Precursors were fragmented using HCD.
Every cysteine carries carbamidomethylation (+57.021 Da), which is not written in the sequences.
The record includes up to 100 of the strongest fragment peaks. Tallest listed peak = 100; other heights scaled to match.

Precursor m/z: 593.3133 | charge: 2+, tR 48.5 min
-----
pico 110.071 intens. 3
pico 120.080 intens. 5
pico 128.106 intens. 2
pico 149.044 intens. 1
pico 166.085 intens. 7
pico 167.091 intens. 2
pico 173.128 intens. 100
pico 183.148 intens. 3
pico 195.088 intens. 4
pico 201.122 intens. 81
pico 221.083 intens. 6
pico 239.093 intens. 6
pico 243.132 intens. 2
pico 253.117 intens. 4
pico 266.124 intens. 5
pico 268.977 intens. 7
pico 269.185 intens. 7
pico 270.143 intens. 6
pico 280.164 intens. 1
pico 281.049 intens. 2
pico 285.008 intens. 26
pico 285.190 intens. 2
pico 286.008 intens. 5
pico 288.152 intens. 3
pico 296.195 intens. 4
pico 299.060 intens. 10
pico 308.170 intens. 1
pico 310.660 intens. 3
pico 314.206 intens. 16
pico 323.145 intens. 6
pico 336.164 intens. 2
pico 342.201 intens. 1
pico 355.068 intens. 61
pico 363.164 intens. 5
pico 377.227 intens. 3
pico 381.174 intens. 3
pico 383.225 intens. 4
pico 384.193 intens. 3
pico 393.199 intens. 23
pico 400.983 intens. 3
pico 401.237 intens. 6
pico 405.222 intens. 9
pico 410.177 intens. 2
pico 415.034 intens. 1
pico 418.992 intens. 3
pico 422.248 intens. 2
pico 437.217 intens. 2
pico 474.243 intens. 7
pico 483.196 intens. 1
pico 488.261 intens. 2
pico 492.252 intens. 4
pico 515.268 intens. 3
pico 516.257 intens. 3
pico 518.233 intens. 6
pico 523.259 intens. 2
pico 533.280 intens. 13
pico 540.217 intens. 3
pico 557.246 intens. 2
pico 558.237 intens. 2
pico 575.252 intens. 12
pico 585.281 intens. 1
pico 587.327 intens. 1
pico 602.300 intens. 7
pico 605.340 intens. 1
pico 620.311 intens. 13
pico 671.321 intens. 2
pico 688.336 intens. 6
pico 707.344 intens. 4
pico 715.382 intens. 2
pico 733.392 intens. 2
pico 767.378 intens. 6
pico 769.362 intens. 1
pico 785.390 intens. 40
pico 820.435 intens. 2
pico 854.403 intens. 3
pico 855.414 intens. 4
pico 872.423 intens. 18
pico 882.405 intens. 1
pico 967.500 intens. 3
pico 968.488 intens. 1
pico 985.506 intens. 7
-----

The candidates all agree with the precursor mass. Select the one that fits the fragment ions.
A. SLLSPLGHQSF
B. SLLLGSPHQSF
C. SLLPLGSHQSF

A

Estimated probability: 0.99
Interpreted peaks:
y(1)	166.09
y(2)	253.12
y(3)	381.17
y(4)	518.23
y(5)	575.25
y(6)	688.34
y(7)	785.39
y(7)++	393.20
y(8)	872.42
y(9)	985.51
b(2)	201.12
b(3)	314.21
b(4)	401.24
y(3)-H2O	363.16
y(5)-H2O	557.25
y(7)-H2O	767.38
y(7)-H2O++	384.19
y(8)-H2O	854.40
y(9)-H2O	967.50
b(3)-H2O	296.20
b(4)-H2O	383.23
a(2)	173.13
int. GH-CO	167.09
int. GH	195.09
int. HQ	266.12
int. LGH	308.17
int. GHQ	323.15
int. PLGH	405.22
int. GHQS	410.18
int. PLGHQ	533.28
int. PLGHQS	620.31
imm H	110.07
imm F	120.08
y(8)-H2O iso1	855.41